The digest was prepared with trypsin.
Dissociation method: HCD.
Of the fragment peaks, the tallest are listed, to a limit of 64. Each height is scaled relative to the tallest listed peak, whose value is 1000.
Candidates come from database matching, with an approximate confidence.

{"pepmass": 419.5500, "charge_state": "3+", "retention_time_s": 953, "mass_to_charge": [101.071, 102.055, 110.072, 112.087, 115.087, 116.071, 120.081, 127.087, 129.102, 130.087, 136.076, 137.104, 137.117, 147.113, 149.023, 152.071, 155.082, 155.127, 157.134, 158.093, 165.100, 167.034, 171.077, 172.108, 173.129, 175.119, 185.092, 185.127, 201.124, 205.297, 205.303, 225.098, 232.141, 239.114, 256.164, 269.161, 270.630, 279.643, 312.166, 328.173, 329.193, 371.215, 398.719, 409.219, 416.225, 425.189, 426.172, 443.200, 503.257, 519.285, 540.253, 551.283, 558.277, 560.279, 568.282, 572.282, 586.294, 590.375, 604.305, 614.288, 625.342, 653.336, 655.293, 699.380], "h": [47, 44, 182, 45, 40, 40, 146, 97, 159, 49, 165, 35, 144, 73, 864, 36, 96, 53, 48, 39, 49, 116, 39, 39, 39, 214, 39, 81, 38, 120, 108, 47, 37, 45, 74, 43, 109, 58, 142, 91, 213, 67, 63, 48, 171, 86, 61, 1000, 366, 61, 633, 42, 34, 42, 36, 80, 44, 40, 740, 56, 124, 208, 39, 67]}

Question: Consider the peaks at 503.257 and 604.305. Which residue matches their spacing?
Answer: The gap comes to 101.048. The residue that fits is threonine (T), residue mass 101.048.

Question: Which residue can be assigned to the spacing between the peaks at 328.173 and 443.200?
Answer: The spacing comes out at 115.027. That corresponds to aspartate (D), residue mass 115.027.

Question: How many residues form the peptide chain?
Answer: Number of residues: 12.

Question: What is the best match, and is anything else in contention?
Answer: RGNDPLTSSPGR, high, 99%

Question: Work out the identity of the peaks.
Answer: imm. R-NH3 at 112.09 | internal PG-CO at 127.09 | internal PG at 155.08 | y1-NH3 at 158.09 | y3(2+) at 165.10 | y1 at 175.12 | internal SP at 185.09 | y2 at 232.14 | b5(2+) at 270.63 | y3-NH3 at 312.17 | b3 at 328.17 | y3 at 329.19 | y8-H2O(2+) at 398.72 | y4 at 416.23 | b4-H2O at 425.19 | b4-NH3 at 426.17 | b4 at 443.20 | y5 at 503.26 | b5 at 540.25 | y6-H2O at 586.29 | y6 at 604.31 | a6 at 625.34 | b6 at 653.34 | y7-H2O at 699.38

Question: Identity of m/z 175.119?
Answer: m/z 175.119 is y1: the last residue (R), charge 1+.

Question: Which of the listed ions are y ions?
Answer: y1, y2, y3, y4, y5 and y6.